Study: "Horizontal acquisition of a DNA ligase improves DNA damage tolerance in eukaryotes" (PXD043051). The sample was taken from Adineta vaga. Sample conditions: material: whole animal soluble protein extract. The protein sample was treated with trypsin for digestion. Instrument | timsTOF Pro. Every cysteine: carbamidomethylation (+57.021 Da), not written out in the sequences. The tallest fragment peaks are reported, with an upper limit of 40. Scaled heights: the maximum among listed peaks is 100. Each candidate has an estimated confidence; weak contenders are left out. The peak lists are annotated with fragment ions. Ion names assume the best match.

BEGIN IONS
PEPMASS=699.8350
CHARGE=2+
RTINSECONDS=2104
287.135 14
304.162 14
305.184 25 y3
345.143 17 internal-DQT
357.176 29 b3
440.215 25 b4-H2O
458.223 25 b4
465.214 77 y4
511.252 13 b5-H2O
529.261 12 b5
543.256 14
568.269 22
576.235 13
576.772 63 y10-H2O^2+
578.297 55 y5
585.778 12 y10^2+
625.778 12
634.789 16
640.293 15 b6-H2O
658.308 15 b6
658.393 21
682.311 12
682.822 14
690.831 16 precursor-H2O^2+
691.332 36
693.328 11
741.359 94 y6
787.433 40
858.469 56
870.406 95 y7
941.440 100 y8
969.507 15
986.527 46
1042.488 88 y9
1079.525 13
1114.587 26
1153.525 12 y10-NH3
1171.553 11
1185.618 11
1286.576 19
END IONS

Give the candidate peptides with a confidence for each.
LDQTAEYLCASK
Assignment confidence: 0.99

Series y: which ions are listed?
y3, y4, y5, y6, y7, y8, y9 and y10.

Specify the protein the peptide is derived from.
ATP-citrate synthase (XAT740_LOCUS25956, A0A814ZRR4, Adineta ricciae), residues 218 to 229 (other genes whose proteins hold it: 3).

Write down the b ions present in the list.
b3, b4, b5 and b6.